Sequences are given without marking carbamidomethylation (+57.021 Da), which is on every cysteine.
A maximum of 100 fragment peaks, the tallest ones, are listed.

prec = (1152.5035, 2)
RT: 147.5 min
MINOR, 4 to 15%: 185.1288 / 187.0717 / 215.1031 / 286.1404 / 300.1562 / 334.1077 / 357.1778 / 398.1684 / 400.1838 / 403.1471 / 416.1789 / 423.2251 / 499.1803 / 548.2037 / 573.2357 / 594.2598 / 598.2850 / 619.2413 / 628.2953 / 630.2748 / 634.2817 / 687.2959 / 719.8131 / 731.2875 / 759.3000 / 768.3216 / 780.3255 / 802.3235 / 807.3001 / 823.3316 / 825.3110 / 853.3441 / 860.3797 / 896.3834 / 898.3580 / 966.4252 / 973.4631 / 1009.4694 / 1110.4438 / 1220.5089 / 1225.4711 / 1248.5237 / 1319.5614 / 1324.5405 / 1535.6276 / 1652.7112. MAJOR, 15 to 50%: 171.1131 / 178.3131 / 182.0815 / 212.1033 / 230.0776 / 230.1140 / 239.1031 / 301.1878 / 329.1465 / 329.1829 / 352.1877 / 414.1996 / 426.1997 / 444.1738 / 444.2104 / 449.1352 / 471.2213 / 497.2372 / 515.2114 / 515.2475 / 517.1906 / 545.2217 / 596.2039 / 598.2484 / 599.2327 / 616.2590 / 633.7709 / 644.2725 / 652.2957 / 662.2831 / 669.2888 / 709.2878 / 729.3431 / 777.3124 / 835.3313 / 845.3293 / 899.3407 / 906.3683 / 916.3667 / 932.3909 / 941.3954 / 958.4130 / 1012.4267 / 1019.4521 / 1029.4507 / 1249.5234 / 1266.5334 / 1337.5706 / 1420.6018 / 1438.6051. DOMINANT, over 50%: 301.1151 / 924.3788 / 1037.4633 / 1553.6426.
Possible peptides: {"ASAVDAM[+15.9949]DFINDATDVNDALGY": "firm, 99%"}
Precursor mass error: +1.1 ppm
Matched intensity: 63%
Bond coverage: 16 of 21
Protein: Collagen alpha-1(VI) chain (COL6A1, P12109)
Protein positions: 901-922
Organism: Homo sapiens
Residues the ladder does not order: A1-A3, N11-D12, T14-D15, N17-D18
Matched peaks: [(301.1151, "NDA internal"), (1037.4633, "b10"), (924.3788, "b9"), (1553.6426, "b15"), (230.0776, "ND internal"), (777.3124, "b8"), (662.2831, "b7"), (239.1031, "y2"), (1266.5334, "b12"), (906.3683, "b9-H2O"), (352.1877, "y3"), (212.1033, "b3-H2O"), (182.0815, "y1"), (329.1829, "b4"), (1019.4521, "b10-H2O"), (414.1996, "INDA internal"), (301.1878, "a4"), (1337.5706, "b13"), (444.2104, "b5"), (230.1140, "b3"), (515.2475, "b6"), (329.1465, "DVN internal"), (444.1738, "DVND internal"), (426.1997, "b5-H2O"), (497.2372, "b6-H2O"), (449.1352, "DAM[+15.9949]D internal"), (1420.6018, "b14-H2O"), (652.2957, "y6"), (171.1131, "AV internal"), (644.2725, "b7-H2O"), (759.3000, "b8-H2O"), (300.1562, "DAL internal"), (896.3834, "a9"), (1535.6276, "b15-H2O"), (334.1077, "DAM[+15.9949] internal"), (1652.7112, "b16"), (1319.5614, "b13-H2O"), (1009.4694, "a10"), (286.1404, "AVD internal"), (423.2251, "y4"), (357.1778, "AVDA internal"), (185.1288, "AL internal"), (973.4631, "b10-CH4SO"), (400.1838, "VNDA internal"), (215.1031, "VD internal"), (598.2850, "b7-CH4SO"), (860.3797, "b9-CH4SO"), (634.2817, "y6-H2O"), (1248.5237, "b12-H2O"), (187.0717, "DA internal"), (403.1471, "DATD internal")]

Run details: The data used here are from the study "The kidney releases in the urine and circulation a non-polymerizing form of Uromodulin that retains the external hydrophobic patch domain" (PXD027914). The sample analysed here came from Homo sapiens. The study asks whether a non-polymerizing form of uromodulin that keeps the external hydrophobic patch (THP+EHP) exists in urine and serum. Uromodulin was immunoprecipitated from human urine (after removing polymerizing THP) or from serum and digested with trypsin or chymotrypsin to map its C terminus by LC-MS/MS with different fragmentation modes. The enzyme used for digestion was chymotrypsin. Fragmentation was done with HCD.